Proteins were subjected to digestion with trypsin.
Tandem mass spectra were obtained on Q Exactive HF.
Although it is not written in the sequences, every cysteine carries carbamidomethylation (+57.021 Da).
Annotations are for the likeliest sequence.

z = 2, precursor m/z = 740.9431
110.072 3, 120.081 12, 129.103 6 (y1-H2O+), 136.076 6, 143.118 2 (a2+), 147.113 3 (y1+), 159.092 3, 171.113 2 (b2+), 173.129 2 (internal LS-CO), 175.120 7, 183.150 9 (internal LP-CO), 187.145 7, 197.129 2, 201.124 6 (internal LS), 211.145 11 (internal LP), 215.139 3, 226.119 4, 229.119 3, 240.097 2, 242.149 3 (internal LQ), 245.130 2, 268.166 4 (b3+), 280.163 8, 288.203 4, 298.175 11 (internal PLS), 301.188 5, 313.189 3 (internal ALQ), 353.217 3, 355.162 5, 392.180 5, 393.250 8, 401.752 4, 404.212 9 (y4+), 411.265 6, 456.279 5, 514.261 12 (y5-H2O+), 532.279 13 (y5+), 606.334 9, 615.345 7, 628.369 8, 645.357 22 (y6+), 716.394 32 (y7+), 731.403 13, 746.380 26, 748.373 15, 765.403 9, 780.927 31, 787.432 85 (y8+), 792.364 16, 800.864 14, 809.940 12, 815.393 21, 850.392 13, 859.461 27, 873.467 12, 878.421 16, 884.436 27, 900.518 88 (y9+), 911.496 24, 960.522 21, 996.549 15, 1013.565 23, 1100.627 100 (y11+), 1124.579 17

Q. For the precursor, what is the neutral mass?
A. The value is 1479.872 Da, the product of (m/z − 1.00728) and 2.

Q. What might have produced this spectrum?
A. GLPLSILAALQAADK (almost certain, 99%)

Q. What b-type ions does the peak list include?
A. b2 and b3.

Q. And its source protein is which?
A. TPR domain-containing protein (BN1205_096470, A0A125YM70, Toxoplasma gondii), residues 242 to 256.

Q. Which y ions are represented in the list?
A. y1, y4, y5, y6, y7, y8, y9 and y11.